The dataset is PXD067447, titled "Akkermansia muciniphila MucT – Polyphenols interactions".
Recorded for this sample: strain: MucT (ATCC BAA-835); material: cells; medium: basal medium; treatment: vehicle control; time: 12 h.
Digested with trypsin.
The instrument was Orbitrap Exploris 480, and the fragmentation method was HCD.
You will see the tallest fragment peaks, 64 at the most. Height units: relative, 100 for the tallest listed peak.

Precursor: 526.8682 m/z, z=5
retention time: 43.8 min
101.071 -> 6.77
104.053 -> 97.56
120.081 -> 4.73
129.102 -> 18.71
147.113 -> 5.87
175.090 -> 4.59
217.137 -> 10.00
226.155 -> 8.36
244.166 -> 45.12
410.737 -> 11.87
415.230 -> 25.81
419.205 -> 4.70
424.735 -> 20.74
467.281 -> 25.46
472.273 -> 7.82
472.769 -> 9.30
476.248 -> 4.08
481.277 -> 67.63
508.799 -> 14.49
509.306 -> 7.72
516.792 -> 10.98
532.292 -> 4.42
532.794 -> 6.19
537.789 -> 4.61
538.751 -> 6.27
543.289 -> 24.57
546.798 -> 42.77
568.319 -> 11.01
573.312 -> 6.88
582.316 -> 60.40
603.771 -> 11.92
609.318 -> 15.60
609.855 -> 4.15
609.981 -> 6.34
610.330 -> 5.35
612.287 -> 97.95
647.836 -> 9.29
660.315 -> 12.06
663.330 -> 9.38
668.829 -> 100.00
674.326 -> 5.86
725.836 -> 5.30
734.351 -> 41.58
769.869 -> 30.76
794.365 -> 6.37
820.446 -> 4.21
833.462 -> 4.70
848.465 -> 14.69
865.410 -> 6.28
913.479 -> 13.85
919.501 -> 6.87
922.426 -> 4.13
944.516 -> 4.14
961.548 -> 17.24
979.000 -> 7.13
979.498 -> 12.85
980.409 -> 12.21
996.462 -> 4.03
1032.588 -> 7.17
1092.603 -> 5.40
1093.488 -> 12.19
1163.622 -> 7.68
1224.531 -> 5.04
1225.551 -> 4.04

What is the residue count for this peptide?
Peptide length = 22 residues.

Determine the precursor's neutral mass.
By the relation M = (m/z − 1.00728) × 5, M is 2629.305 Da.

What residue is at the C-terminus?
K, that is, lysine.

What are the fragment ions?
ion	m/z
imm. Q	101.07
imm. M	104.05
imm. F	120.08
y(1)-H2O	129.10
y(1)	147.11
y(2)-H2O	226.16
y(2)	244.17
y(4)	415.23
int(FRD)	419.21
b(7)^2	424.74
b(8)-H2O^2	472.27
b(8)^2	481.28
int(IFRD)	532.29
b(9)-H2O^2	537.79
y(9)^2	538.75
y(5)	543.29
b(9)^2	546.80
b(10)-H2O^2	573.31
b(10)^2	582.32
y(10)-NH3^2	603.77
b(15)^3	609.32
y(10)^2	612.29
b(11)^2	647.84
y(11)-NH3^2	660.32
y(11)^2	668.83
y(6)	674.33
y(12)-NH3^2	725.84
y(12)^2	734.35
y(13)^2	769.87
b(7)	848.47
b(15)^2	913.48
b(8)-NH3	944.52
b(8)	961.55
b(16)^2	979.00
b(16)^2 M+1	979.50
b(10)	1163.62

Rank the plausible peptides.
KTFRESVLMAMIFRDMMQGNPK [confident, 99%]

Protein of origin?
L-fucose isomerase (fucI, B2UN39), residues 257 to 278.

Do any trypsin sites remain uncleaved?
Count: 3. Location: after K1, R4 and R14.

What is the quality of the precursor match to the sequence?
Theoretical m/z 526.8673; mass error +1.7 ppm.